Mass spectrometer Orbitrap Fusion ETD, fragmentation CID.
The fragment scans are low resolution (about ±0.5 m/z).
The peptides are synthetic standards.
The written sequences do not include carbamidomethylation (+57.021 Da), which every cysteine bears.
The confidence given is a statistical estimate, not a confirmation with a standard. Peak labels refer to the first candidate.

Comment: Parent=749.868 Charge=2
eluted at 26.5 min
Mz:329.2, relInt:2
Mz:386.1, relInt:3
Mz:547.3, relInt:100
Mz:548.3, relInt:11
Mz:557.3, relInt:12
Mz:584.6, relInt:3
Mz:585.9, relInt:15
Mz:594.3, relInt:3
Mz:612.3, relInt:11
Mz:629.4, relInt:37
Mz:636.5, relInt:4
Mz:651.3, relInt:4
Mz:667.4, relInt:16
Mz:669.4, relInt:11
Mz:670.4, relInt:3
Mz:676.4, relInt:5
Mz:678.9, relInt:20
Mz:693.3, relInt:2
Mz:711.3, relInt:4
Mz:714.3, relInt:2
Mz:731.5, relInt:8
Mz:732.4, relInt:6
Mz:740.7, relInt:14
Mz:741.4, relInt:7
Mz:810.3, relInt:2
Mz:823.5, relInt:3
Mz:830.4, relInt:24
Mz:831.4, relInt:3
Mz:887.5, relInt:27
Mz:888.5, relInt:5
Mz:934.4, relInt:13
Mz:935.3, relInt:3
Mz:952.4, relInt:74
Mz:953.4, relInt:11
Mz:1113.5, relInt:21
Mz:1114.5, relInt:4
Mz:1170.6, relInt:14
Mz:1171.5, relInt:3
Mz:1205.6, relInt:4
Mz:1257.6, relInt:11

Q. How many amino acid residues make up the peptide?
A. A total of 15 residues.

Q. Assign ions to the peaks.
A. 547.3 y4; 676.4 y5 +E; 830.4 y7 +PG; 887.5 y8 +G; 1113.5 y10 +PE; 557.3 y10(2+); 1170.6 y11 +G; 585.9 y11(2+); 1257.6 y12 +S; 629.4 y12(2+); 678.9 y13(2+) +V; 714.3 y14(2+) +A; 329.2 b4; 386.1 b5 +G; 612.3 b7 +PE; 669.4 b8 +G; 823.5 b10 +PG; 952.4 b11 +E; 1205.6 b13 +PR; 667.4 b14(2+) +Q; 594.3 b7-H2O; 651.3 b8-H2O; 934.4 b11-H2O; 740.7 prec-H2O(2+); 548.3 y4 isotope; 670.4 b8 isotope; 831.4 y7 isotope; 888.5 y8 isotope; 935.3 b11-H2O isotope; 953.4 b11 isotope; 1114.5 y10 isotope; 1171.5 y11 isotope

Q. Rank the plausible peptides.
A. AAVSGPEGPGEPRQF
Match probability: 99%
Close rivals: n/a

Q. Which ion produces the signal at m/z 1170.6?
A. At m/z 1170.6 the ion is y11, which denotes the last 11 residues (GPEGPGEPRQF), charge 1+.

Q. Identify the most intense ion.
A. m/z 547.3 is identified as y4, representing the last 4 residues (PRQF), charge 1+.

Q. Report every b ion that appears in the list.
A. b4, b5, b7, b8, b10, b11, b13 and b14.

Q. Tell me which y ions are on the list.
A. y4, y5, y7, y8, y10, y11, y12, y13 and y14.